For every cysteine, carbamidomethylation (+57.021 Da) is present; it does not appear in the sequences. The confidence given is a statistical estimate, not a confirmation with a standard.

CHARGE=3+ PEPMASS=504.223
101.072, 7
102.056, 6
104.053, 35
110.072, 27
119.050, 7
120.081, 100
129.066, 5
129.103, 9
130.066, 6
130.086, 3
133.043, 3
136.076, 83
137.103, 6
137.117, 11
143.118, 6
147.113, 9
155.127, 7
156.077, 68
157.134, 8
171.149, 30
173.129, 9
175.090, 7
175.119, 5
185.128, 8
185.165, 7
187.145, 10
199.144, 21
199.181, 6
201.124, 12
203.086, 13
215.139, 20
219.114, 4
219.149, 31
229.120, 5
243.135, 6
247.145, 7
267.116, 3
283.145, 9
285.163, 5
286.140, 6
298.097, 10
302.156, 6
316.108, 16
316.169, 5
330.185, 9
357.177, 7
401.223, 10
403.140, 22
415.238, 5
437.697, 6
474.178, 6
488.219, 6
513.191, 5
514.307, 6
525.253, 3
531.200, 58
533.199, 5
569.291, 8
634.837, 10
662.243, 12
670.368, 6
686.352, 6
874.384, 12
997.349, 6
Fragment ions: imm Y at 136.076 | y(1) at 156.077 | y(5) at 531.200 | imm M at 104.053 | a(2) at 171.149 | imm H at 110.072 | y(3) at 403.140 | b(2) at 199.144 | y(2) at 316.108 | internal MA at 203.086 | y(6) at 662.243 | b(4) at 401.223 | y(2)-H2O at 298.097 | b(3) at 330.185 | internal AL at 185.128 | internal AL-CO at 157.134 | internal ALGD at 357.177 | internal GA-CO at 101.072 | internal MA-CO at 175.090 | y(9) at 997.349 | b(5) at 514.307 | b(7) at 686.352 | y(4) at 474.178 | internal VMA at 302.156 | internal LGD at 286.140 | internal MAL at 316.169 | internal VMAL at 415.238 | internal GA at 129.066 | y(5)-H2O at 513.191 | imm C(cam) at 133.043
Suggested sequence: VVMALGDYMGASCH (99%)
Chemical formula: C63H99N17O20S3 | Calculated monoisotopic mass: 1509.6414 Da | Matched intensity: 58% | Observed mass: 1509.647 Da | Residues whose order the peaks leave open: G6-D7

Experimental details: Species sampled: Homo sapiens. Which fragmentation method? HCD.